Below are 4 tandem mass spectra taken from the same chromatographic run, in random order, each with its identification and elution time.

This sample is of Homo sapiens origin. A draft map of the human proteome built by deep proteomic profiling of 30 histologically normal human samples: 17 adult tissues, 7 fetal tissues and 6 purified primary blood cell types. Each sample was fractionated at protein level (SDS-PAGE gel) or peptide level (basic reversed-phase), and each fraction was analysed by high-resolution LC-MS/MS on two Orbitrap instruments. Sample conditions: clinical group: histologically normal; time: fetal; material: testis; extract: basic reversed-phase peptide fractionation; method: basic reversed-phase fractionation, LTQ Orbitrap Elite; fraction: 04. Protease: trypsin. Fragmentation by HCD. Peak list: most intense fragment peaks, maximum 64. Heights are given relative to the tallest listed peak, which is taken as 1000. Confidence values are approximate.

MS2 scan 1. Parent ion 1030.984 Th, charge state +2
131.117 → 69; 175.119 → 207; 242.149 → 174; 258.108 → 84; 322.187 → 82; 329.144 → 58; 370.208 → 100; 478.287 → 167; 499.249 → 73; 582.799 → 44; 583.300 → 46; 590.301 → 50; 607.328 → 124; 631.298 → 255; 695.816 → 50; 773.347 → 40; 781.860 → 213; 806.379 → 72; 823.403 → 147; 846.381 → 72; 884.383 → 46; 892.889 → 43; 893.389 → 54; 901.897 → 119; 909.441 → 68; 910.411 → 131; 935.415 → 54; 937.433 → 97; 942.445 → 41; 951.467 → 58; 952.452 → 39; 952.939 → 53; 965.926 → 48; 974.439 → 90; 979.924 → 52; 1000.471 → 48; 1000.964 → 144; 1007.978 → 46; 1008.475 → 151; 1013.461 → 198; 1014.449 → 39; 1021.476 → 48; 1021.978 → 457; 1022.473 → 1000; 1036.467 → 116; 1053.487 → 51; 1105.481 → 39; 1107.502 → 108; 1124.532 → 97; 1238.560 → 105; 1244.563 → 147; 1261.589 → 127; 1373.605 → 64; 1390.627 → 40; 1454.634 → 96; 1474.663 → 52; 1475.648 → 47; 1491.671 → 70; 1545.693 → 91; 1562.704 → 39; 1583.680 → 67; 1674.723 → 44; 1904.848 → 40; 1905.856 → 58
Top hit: LQQEATEHATESEERFR, probability 99%
Annotated peaks:
175.119	y1
322.187	y2
478.287	y3
607.328	y4
823.403	y6
952.452	y7
1053.487	y8
1124.532	y9
1261.589	y10
631.298	y10++
1390.627	y11
695.816	y11++
1491.671	y12
1562.704	y13
781.860	y13++
846.381	y14++
910.411	y15++
974.439	y16++
242.149	b2
370.208	b3
499.249	b4
937.433	b8
1008.475	b9
1238.560	b11
1454.634	b13
1583.680	b14
590.301	y4-NH3
806.379	y6-NH3
935.415	y7-NH3
1036.467	y8-NH3
1107.502	y9-NH3
1244.563	y10-NH3
1373.605	y11-NH3
1474.663	y12-NH3
1545.693	y13-NH3
773.347	y13-NH3++
1674.723	y14-NH3
901.897	y15-NH3++
965.926	y16-NH3++
909.441	a8
1021.978	precursor-H2O++
1022.473	precursor-NH3++
258.108	int QE
329.144	int QEA
RT (min): 23.4

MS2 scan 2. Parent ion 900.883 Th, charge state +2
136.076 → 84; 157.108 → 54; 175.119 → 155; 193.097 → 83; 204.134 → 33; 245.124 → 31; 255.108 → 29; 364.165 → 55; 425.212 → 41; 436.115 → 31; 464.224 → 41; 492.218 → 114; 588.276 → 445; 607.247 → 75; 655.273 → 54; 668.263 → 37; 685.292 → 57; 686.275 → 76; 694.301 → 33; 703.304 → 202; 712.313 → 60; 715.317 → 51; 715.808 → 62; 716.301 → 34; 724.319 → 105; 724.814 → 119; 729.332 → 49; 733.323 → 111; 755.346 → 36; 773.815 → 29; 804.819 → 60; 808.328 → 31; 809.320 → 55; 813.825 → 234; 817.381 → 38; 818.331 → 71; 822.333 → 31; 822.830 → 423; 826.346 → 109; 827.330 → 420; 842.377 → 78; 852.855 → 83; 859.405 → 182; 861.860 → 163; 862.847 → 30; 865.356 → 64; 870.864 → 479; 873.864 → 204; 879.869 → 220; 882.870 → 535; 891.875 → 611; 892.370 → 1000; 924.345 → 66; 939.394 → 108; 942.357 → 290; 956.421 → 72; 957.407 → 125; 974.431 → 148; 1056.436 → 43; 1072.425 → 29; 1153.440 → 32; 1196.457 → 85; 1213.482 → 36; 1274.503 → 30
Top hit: GYDRGYDDRDYYSR, probability 99%
Annotated peaks:
175.119	y1
425.212	y3
588.276	y4
703.304	y5
859.405	y6
974.431	y7
655.273	y10++
733.323	y11++
492.218	b4
827.330	b7
942.357	b8
1213.482	b10
607.247	b10++
813.825	b13++
157.108	y1-H2O
245.124	y2-NH3
685.292	y5-H2O
686.275	y5-NH3
842.377	y6-NH3
956.421	y7-H2O
957.407	y7-NH3
1072.425	y8-NH3
724.319	y11-H2O++
724.814	y11-NH3++
809.320	b7-H2O
924.345	b8-H2O
1196.457	b10-NH3
804.819	b13-H2O++
193.097	a2
464.224	a4
891.875	precursor-H2O++
892.370	precursor-NH3++
136.076	Imm-Y
RT (min): 24.1

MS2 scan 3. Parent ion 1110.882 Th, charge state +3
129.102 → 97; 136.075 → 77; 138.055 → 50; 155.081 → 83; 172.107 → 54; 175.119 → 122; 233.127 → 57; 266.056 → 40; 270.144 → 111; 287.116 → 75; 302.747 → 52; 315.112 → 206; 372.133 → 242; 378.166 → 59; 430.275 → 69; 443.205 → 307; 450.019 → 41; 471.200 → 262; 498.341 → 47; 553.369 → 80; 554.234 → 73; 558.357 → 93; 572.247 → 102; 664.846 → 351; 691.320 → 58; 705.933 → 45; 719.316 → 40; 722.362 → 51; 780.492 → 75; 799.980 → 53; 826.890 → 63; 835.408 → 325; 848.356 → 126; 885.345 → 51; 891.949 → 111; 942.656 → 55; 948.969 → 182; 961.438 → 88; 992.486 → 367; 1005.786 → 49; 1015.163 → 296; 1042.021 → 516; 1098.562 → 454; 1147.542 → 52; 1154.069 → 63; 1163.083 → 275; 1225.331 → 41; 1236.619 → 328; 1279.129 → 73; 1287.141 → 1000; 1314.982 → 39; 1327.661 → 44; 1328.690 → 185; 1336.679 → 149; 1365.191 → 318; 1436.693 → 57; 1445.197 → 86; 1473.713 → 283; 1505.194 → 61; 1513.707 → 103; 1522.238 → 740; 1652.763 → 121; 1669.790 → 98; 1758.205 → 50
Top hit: SSIPGC(+57.02)GVTFEIVSNIPEDAQGVEEREALAR, probability 99%
Annotated peaks:
175.119	y1
430.275	y4
1328.690	y12
664.846	y12++
722.362	y13++
835.408	y15++
891.949	y16++
948.969	y17++
992.486	y18++
1042.021	y19++
1098.562	y20++
1163.083	y21++
1236.619	y22++
1287.141	y23++
1336.679	y24++
1365.191	y25++
1445.197	y26++
1473.713	y27++
1522.238	y28++
1015.163	y28+++
826.890	y15-NH3++
1154.069	y21-H2O++
1327.661	y24-H2O++
1436.693	y26-NH3++
270.144	b3-H2O
155.081	int PG
315.112	int PGC(+57.02)
372.133	int PGC(+57.02)G
378.166	int TFE
471.200	int PGC(+57.02)GV
572.247	int PGC(+57.02)GVT
RT (min): 60.5

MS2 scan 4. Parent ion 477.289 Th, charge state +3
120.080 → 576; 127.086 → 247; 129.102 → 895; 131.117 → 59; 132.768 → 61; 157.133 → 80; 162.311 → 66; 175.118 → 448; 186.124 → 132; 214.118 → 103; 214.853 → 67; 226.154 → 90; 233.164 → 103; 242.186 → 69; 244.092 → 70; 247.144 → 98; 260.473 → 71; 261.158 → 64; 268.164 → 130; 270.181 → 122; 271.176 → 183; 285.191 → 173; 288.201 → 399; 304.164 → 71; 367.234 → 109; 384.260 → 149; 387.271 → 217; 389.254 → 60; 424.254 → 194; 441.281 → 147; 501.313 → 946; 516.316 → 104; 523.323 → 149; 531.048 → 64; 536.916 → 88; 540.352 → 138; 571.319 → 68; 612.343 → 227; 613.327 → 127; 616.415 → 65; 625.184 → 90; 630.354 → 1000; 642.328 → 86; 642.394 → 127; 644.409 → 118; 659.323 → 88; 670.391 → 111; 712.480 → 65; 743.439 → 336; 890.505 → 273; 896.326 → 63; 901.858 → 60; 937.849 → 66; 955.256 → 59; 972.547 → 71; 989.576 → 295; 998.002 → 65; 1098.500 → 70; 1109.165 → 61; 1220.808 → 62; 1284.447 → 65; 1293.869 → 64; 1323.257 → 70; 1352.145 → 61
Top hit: (+43.01)-GVLKVFLENVIR, probability 98%
Annotated peaks:
175.118	y1
288.201	y2
387.271	y3
501.313	y4
630.354	y5
743.439	y6
890.505	y7
989.576	y8
441.281	b4
540.352	b5
271.176	y2-NH3
612.343	y5-H2O
613.327	y5-NH3
972.547	y8-NH3
424.254	b4-NH3
523.323	b5-NH3
670.391	b6-NH3
285.191	a3
186.124	int NV-CO
214.118	int NV
233.164	int FL-CO
242.186	int LK
244.092	int EN
247.144	int VF
261.158	int FL
120.080	Imm-F
RT (min): 74.2